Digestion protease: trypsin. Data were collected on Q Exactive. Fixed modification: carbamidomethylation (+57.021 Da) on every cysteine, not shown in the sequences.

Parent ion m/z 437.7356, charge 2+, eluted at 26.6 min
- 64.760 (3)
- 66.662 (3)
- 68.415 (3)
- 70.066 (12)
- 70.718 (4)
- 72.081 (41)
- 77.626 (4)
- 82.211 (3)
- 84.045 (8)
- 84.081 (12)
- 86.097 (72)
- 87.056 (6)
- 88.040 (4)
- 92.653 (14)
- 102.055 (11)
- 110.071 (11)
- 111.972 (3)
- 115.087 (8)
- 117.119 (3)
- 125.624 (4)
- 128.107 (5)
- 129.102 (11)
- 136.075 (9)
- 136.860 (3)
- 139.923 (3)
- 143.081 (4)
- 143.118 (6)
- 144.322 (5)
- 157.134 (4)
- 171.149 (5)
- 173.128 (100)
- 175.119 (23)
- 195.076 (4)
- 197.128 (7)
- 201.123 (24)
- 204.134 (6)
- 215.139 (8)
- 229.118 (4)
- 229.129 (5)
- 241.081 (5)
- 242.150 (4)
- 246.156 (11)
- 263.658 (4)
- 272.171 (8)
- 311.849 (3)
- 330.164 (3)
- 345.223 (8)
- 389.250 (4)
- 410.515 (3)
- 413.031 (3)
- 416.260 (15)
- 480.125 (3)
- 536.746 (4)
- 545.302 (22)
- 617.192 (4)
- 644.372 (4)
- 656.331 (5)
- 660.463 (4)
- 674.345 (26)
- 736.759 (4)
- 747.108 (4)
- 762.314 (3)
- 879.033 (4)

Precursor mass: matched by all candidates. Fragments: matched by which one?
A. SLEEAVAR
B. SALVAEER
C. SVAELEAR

Answer: A
b and y ions matched to peaks: 8 for A, 1 for B and 2 for C.

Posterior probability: 99%
Marked peaks:
ion	m/z
a2	173.128
imm(L/I)	86.097
imm(V)	72.081
y6	674.345
b2	201.123
y1	175.119
y5	545.302
y4	416.260
y2	246.156
imm(E)	102.055
y3	345.223
imm(E-H2O)	84.045
y2-NH3	229.129
y6-H2O	656.331
AVA internal	242.150
b3	330.164